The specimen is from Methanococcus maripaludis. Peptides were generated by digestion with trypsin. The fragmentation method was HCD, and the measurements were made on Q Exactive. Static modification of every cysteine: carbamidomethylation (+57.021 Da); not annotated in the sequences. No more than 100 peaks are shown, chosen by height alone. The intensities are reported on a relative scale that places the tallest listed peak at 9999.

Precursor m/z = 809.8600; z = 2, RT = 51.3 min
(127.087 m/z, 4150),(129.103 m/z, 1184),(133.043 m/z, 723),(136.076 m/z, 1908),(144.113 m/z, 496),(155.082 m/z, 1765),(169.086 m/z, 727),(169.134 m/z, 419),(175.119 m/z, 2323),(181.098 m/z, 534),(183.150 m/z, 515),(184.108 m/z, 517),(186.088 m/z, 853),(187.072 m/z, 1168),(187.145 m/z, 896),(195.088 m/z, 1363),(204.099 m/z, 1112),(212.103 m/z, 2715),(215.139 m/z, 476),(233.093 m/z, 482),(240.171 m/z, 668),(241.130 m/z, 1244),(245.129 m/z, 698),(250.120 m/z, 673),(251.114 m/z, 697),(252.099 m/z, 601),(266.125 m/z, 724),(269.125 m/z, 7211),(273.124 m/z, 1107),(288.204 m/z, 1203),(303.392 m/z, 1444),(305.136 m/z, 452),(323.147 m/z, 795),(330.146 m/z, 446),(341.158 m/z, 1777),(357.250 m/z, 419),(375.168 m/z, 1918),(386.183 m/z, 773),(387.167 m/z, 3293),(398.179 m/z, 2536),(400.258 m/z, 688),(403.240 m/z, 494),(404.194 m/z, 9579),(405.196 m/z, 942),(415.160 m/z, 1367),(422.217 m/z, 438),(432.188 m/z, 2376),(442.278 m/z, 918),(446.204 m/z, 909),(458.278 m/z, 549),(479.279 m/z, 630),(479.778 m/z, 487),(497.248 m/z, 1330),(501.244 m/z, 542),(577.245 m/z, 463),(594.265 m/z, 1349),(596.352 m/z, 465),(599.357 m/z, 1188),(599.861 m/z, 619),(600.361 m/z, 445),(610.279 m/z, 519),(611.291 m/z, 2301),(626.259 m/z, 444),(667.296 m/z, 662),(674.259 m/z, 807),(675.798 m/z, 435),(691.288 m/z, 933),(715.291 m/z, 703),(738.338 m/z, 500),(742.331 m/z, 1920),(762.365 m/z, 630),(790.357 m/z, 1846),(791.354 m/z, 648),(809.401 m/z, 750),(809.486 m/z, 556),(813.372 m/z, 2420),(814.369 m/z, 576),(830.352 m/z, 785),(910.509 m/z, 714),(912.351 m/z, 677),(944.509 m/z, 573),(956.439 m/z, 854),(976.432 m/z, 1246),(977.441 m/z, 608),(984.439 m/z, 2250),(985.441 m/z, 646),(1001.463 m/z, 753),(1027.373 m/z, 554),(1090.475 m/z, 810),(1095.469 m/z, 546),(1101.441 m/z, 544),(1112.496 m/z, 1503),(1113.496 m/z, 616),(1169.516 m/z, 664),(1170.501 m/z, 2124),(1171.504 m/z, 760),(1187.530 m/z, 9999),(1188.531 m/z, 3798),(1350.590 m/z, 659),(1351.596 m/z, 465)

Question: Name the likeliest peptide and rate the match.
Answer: GPNYPNYAMNVGHQG
Conf.: 0.99

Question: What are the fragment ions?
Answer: {"127.087": "a2", "136.076": "Imm-Y", "155.082": "b2", "184.108": "internal-PN-CO", "186.088": "y2-H2O", "187.072": "y2-NH3", "195.088": "internal-GH", "204.099": "y2", "212.103": "internal-PN", "241.130": "a3", "251.114": "b3-H2O", "252.099": "b3-NH3", "266.125": "internal-HQ", "269.125": "b3", "323.147": "y3-H2O", "341.158": "y3", "375.168": "internal-PNY", "398.179": "y4", "404.194": "a4", "405.196": "a4+i", "415.160": "b4-NH3", "422.217": "internal-VGHQ", "432.188": "b4", "446.204": "internal-PNYA", "497.248": "y5", "577.245": "internal-PNYAM", "594.265": "y11^2", "611.291": "y6", "626.259": "b6-NH3", "675.798": "y12^2", "691.288": "internal-PNYAMN", "742.331": "y7", "813.372": "y8", "814.369": "y8+i", "976.432": "y9", "977.441": "y9+i", "1090.475": "y10", "1170.501": "y11-NH3", "1171.504": "y11-NH3+i", "1187.530": "y11", "1188.531": "y11+i", "1350.590": "y12", "1351.596": "y12+i"}